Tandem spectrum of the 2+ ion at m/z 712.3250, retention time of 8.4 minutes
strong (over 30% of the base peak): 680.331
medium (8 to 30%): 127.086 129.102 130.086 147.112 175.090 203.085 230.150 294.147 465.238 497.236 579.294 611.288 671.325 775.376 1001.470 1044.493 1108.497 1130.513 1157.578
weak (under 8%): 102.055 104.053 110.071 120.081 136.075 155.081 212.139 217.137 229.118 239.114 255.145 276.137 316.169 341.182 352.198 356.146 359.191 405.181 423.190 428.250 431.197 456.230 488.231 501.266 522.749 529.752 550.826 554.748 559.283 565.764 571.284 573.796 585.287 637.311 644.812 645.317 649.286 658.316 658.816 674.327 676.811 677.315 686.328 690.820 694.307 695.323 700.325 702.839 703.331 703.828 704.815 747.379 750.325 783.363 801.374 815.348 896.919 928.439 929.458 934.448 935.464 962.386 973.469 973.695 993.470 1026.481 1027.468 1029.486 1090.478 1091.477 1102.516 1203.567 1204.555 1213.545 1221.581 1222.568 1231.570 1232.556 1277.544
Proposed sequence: AMIDSRTPEEM[Oxidation]K (strong, 90%)
Mods: oxidation on M11
Monoisotopic mass: 1422.6483 Da
Bond coverage: 9 of 11
Protein's organism: Homo sapiens
Annotation:
  680.331 precursor-CH4SO(2+)
  175.090 a2
  203.085 b2
  1130.513 b10
  129.102 y1-H2O
  230.150 y2-CH4SO
  147.112 y1
  294.147 y2
  1001.470 b9
  497.236 y8(2+)
  465.238 y8-CH4SO(2+)
  1108.497 y9
  1044.493 y9-CH4SO
  1157.578 y10-CH4SO
  775.376 b7
  130.086 y1-NH3
  611.288 y10(2+)
  579.294 y10-CH4SO(2+)
  1221.581 y10
  674.327 b6
  703.828 precursor-H2O(2+) iso1
  993.470 y8
  973.469 a9
  585.287 y5-CH4SO
  649.286 y5
  645.317 y11-CH4SO(2+) iso1
  1102.516 a10
  703.331 precursor-H2O(2+)
  677.315 y11(2+) iso1
  1213.545 b11-CH4SO
  676.811 y11(2+)
  405.181 y3-H2O
  644.812 y11-CH4SO(2+)
  423.190 y3
  747.379 a7
  359.191 y3-CH4SO
  1277.544 b11
  316.169 b3
  104.053 imm M
  1091.477 y9-H2O iso1
  431.197 b4
  1090.478 y9-H2O
  1204.555 y10-NH3
  276.137 y2-H2O
  229.118 internal ID
  356.146 internal PEE
  554.748 y9(2+)
  488.231 y8-H2O(2+)
  565.764 b10(2+)
  750.325 y6
  102.055 imm E
  1203.567 y10-H2O
  522.749 y9-CH4SO(2+)

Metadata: The sample was obtained from Homo sapiens. Recorded for this sample: method: Q Exactive, LC-MS/MS. Enzymatic digestion was performed using trypsin. Which fragmentation method? HCD.